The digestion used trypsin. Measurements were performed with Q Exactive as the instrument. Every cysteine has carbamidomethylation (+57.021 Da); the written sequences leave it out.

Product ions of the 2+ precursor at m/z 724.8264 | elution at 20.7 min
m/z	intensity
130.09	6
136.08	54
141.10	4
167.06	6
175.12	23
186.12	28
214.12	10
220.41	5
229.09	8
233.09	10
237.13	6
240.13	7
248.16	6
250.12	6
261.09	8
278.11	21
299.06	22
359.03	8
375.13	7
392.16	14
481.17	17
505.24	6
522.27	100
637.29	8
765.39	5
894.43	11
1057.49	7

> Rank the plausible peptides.
YNNYEKDPYSR - secure

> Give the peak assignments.
imm Y: 136.08
y1: 175.12
int. NN: 229.09
a2: 250.12
b2-17: 261.09
b2: 278.11
b3-17: 375.13
b3: 392.16
y4-17: 505.24
y4: 522.27
y5: 637.29
y6: 765.39
y7: 894.43
y8: 1057.49